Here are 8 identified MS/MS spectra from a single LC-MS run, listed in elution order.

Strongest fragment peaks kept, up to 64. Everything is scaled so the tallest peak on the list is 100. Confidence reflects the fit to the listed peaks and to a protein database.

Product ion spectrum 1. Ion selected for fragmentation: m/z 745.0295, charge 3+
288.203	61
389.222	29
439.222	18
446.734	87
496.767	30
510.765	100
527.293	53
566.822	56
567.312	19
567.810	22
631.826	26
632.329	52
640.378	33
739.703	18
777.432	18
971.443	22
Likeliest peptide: RIQEIHDQLETTNSEYEK (fairly high, 90%)
Elemental formula: C94H149N27O36
Peak labels: {"b8++": 510.765, "b7++": 446.734, "b4": 527.293, "b5": 640.378, "b6++": 389.222, "b10++": 631.826, "b9++ M+1": 567.810, "y8": 971.443, "b9++": 567.312, "y3": 439.222, "b6": 777.432}

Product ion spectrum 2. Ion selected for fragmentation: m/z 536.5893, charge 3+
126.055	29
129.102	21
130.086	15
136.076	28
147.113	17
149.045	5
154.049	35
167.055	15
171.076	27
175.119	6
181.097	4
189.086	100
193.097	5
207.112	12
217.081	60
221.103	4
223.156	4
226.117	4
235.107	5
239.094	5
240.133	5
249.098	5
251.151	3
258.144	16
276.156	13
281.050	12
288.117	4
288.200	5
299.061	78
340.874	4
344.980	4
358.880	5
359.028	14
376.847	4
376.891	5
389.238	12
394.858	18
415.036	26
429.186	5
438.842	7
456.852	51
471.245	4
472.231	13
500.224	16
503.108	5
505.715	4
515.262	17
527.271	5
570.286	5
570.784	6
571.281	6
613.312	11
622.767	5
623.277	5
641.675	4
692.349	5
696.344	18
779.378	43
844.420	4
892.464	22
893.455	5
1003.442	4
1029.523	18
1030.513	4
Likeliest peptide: SEAYQHISSTDIEK (high, 99%)
Elemental formula: C68H106N18O27
Peak labels: {"a2": 189.086, "b2": 217.081, "y7": 779.378, "immonium Y": 136.076, "y8": 892.464, "y1-H2O": 129.102, "y9": 1029.523, "y12++": 696.344, "y9++": 515.262, "y1": 147.113, "y2-H2O": 258.144, "int(AYQH)": 500.224, "y1-NH3": 130.086, "y2": 276.156, "int(AY-CO)": 207.112, "y3": 389.238, "y10-NH3++ M+1": 571.281, "y10-NH3++": 570.784, "int(YQH)": 429.186, "int(AY)": 235.107, "y6": 692.349, "y10-H2O++": 570.286, "b9": 1003.442, "int(HI-CO)": 223.156, "b3": 288.117, "int(HI)": 251.151}

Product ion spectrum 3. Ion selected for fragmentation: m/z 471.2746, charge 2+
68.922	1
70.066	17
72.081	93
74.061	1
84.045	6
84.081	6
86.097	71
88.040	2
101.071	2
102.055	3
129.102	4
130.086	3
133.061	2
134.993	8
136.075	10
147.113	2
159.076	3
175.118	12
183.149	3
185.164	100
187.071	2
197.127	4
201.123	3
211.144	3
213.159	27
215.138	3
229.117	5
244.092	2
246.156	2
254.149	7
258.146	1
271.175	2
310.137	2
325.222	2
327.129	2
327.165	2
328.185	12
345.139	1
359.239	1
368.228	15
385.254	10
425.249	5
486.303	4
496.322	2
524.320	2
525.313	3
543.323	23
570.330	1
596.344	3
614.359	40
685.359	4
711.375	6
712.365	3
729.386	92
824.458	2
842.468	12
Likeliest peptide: VLDAGTPIR (high, 99%)
Elemental formula: C41H72N12O13
Peak labels: {"a2": 185.164, "immonium V": 72.081, "y7": 729.386, "immonium L/I": 86.097, "y6": 614.359, "b2": 213.159, "y5": 543.323, "immonium P": 70.066, "y3-NH3": 368.228, "y1": 175.118, "y8": 842.468, "b3": 328.185, "y3": 385.254, "y7-H2O": 711.375, "int(LD)": 229.117, "y4": 486.303, "y7-NH3": 712.365, "int(PI)": 211.144, "y6-H2O": 596.344, "int(PI-CO)": 183.149, "int(GT)": 159.076, "y5-H2O": 525.313, "int(LD-CO)": 201.123, "immonium D": 88.040, "int(DA)": 187.071, "y2-NH3": 271.175, "y8-H2O": 824.458, "int(DAG)": 244.092, "int(AGTP)": 327.165, "immonium T": 74.061, "int(DAGT)": 345.139}

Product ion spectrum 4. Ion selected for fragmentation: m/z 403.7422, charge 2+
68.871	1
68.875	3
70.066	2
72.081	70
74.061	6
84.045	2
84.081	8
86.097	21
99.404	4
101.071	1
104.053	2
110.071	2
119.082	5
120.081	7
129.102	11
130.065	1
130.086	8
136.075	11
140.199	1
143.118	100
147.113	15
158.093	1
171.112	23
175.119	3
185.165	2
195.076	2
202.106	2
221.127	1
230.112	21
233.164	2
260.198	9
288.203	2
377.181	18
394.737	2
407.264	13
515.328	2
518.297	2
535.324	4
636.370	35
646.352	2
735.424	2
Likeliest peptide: AVTQFLK (high, 99%)
Elemental formula: C38H63N9O10
Peak labels: {"a2": 143.118, "immonium V": 72.081, "y5": 636.370, "b2": 171.112, "int(TQ)": 230.112, "immonium L/I": 86.097, "int(TQF)": 377.181, "y1": 147.113, "y3": 407.264, "y1-H2O": 129.102, "y2": 260.198, "immonium K-NH3": 84.081, "y1-NH3": 130.086, "immonium F": 120.081, "immonium T": 74.061, "y4": 535.324, "y4-NH3": 518.297, "immonium Q-NH3": 84.045, "precursor-H2O++": 394.737, "immonium Q": 101.071}

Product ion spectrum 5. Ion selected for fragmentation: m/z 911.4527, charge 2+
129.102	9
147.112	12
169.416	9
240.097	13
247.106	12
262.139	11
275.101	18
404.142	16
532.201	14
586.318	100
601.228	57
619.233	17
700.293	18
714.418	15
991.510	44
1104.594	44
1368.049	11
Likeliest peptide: [Gln->pyro-Glu]-QYEQSVINYKPNIDK (high, 99%)
Elemental formula: C82H124N20O27
Peak labels: {"y5": 586.318, "b5-H2O": 601.228, "y9": 1104.594, "y8": 991.510, "b2": 275.101, "b6-H2O": 700.293, "b5": 619.233, "b3": 404.142, "y6": 714.418, "b4": 532.201, "y1": 147.112, "a2": 247.106, "y2": 262.139, "y1-H2O": 129.102}

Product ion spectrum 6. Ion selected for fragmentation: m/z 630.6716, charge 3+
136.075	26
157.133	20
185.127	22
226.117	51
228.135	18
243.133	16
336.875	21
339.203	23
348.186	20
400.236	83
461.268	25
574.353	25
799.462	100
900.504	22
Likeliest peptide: LASGNPYTSVTPQIINSK (fairly high, 90%)
Elemental formula: C83H136N22O28
Peak labels: {"y7": 799.462, "y7++": 400.236, "int(PQ)": 226.117, "immonium Y": 136.075, "y4": 461.268, "y5": 574.353, "int(PQI)": 339.203, "y8": 900.504, "b2": 185.127, "y3": 348.186, "a2": 157.133, "int(IN)": 228.135}

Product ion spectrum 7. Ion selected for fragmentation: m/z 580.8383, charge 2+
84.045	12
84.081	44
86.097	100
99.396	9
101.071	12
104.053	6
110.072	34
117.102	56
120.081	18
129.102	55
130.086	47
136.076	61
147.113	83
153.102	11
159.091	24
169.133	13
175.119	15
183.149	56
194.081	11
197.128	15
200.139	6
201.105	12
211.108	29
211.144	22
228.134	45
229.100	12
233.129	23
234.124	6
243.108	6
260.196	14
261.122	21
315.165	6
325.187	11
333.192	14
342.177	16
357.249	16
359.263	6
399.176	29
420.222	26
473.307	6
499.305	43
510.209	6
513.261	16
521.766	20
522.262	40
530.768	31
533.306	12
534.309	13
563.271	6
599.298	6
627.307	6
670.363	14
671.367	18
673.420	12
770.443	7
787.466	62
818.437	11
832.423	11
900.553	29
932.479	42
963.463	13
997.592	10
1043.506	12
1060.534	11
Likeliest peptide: YPINSINVLK (high, 99%)
Elemental formula: C54H89N13O15
Peak labels: {"immonium L/I": 86.097, "y1": 147.113, "y7": 787.466, "immonium Y": 136.076, "y1-H2O": 129.102, "y1-NH3": 130.086, "immonium K-NH3": 84.081, "y9++": 499.305, "y8": 900.553, "a2": 233.129, "b2": 261.122, "y2": 260.196, "y6": 673.420, "int(PIN)": 325.187, "y7-NH3": 770.443, "int(INS)": 315.165, "y4": 473.307, "y3": 359.263}

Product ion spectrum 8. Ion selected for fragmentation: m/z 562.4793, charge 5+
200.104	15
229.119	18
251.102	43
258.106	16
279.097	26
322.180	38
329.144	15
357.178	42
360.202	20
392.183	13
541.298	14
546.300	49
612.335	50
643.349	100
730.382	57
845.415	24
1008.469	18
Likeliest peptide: VEQIAAIAQELNELDYYDSPSVNAR (fairly high, 90%)
Elemental formula: C122H190N32O44
Peak labels: {"y6": 643.349, "y7": 730.382, "b6": 612.335, "y5": 546.300, "int(DY-CO)": 251.102, "b3": 357.178, "y6++": 322.180, "int(DY)": 279.097, "y8": 845.415, "y3": 360.202, "y9": 1008.469, "b2": 229.119, "int(AQ)": 200.104, "int(AQE)": 329.144, "b5": 541.298, "int(LDY)": 392.183}

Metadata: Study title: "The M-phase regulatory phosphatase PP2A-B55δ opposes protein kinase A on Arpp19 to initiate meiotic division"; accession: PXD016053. Taxon: Xenopus laevis. The proteins were cleaved with trypsin. The spectra were recorded on Q Exactive Plus.